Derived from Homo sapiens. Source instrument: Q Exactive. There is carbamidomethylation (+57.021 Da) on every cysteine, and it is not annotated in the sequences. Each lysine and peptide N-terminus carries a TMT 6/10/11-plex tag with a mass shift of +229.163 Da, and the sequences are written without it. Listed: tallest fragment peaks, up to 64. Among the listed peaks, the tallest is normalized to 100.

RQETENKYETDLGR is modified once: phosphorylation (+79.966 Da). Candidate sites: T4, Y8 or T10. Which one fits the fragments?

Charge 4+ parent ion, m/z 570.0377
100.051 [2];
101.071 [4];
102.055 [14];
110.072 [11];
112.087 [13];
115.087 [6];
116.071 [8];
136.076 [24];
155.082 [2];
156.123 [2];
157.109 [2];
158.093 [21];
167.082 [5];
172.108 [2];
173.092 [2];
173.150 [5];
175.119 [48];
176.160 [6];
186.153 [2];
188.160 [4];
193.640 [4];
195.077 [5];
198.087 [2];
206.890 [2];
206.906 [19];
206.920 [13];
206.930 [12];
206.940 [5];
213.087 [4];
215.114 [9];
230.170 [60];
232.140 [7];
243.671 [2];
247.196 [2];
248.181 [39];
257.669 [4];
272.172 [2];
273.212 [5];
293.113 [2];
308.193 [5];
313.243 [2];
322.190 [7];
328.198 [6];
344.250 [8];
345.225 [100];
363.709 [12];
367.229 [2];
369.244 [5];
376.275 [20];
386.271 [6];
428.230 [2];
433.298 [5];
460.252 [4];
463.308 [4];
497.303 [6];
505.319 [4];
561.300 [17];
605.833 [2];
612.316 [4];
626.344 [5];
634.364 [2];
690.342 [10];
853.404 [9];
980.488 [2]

The modification must be on T4, not on Y8, to fit y8 2+ at 605.833 and y7 at 853.404. Take y5 at 561.300, y6 at 690.342 and y7 at 853.404: this evidence fits T4 and not T10. The modified residue is T4: RQET(+79.97)ENKYETDLGR.

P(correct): 0.99
Peaks accounted for: 101.071 (imm(Q)), 102.055 (imm(E)), 112.087 (imm(R-NH3)), 136.076 (imm(Y)), 157.109 (y1-H2O), 158.093 (y1-NH3), 175.119 (y1), 193.640 (b1 2+), 215.114 (y2-NH3), 230.170 (tag ion), 232.140 (y2), 257.669 (b2 2+), 293.113 (internal-YE), 322.190 (b3 2+), 328.198 (y3-NH3), 345.225 (y3), 363.709 (b4-H3PO4 2+), 386.271 (b1), 428.230 (b5-H3PO4 2+), 460.252 (y4), 497.303 (b2-NH3), 561.300 (y5), 605.833 (y8 2+), 626.344 (b3-NH3), 690.342 (y6), 853.404 (y7)